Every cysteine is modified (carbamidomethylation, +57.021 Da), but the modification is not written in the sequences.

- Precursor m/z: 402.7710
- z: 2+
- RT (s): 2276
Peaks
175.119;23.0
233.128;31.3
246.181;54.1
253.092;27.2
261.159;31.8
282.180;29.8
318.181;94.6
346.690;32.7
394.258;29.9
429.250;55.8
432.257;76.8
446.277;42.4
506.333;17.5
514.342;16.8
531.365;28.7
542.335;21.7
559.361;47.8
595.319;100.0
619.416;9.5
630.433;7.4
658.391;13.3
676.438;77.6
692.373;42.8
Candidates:
1) KGIFIVK	high
Monoisotopic mass: 803.5269 Da
Precursor error: +0.7 ppm
Explained intensity: 59%
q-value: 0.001
Precursor neutral mass: 803.527 Da
Residues whose order the peaks leave open: V6-K7
Ions assigned: y2 at 246.18 | y4 at 506.33 | y5 at 619.42 | y6 at 676.44 | b4 at 446.28 | b5 at 559.36 | b3-NH3 at 282.18 | b4-NH3 at 429.25 | b5-NH3 at 542.34 | a5 at 531.37 | precursor-NH3(2+) at 394.26 | IF internal at 261.16 | GIF internal at 318.18

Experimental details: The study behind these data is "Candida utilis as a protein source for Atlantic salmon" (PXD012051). Organism(s): Salmo salar. Recorded for this sample: material: blood plasma. Digestion: trypsin. The instrument in this experiment was Q Exactive.